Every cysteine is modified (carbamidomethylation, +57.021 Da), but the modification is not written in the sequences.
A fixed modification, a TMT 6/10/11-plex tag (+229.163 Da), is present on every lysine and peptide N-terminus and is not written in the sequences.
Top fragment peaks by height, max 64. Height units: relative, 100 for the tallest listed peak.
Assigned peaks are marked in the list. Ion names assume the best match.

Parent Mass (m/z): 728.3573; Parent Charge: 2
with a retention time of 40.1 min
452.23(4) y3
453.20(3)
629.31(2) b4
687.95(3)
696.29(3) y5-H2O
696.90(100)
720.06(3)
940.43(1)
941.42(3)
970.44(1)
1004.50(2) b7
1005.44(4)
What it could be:
1. QEAAIM(+15.99)DYNR (toss-up)

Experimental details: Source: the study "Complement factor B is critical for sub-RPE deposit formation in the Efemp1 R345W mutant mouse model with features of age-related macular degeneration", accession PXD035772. The sample analysed here came from Mus musculus. For digestion, trypsin was used. The peptide ions were fragmented by CID; the mass spectrometer was Orbitrap Fusion Lumos. Fragment tolerance: 0.5 m/z.